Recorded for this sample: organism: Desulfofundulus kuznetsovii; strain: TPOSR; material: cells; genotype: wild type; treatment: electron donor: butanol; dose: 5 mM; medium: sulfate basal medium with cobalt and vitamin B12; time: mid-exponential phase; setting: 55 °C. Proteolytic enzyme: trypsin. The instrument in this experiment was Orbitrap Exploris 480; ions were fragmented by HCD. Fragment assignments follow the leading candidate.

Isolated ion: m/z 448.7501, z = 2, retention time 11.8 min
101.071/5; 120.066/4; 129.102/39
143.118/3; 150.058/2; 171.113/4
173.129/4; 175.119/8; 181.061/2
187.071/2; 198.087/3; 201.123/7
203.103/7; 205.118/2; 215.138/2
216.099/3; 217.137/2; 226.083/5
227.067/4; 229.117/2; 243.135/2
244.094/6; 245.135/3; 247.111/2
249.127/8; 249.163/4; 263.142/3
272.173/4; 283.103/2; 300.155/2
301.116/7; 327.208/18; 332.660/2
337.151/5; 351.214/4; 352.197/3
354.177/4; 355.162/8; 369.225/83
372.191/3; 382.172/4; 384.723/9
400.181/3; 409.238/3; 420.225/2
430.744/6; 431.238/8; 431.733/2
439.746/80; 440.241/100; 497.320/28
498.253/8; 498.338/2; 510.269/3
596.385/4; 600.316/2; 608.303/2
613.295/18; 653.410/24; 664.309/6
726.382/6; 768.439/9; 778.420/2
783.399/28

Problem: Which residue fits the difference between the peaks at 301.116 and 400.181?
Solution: Observed 99.065, residue mass 99.068, matched to valine (V).

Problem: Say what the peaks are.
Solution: 175.119 = y1 | 272.173 = y2 | 369.225 = y3 | 497.320 = y4 | 249.163 = y4^2+ | 596.385 = y5 | 653.410 = y6 | 327.208 = y6^2+ | 768.439 = y7 | 384.723 = y7^2+ | 244.094 = b2 | 301.116 = b3 | 400.181 = b4 | 351.214 = y3-18 | 352.197 = y3-17 | 226.083 = b2-18 | 227.067 = b2-17 | 283.103 = b3-18 | 382.172 = b4-18 | 510.269 = b5-18 | 608.303 = b6-17 | 101.071 = a1 | 216.099 = a2 | 372.191 = a4 | 439.746 = p-18^2+ | 440.241 = p-17^2+

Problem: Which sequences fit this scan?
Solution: QDGVKPPR
Confidence: 0.99

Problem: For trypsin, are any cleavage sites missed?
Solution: No.

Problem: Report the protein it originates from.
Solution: sulfate adenylyltransferase (SAMN02745218_02692, A0A1M5D1D0, Desulfofundulus australicus), residues 369 to 376 (shared; other genes: 2).

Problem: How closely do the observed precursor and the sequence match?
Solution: The deviation from the calculated m/z of 448.7511 is -2.1 ppm.

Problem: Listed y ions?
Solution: y1, y2, y3, y4, y5, y6 and y7.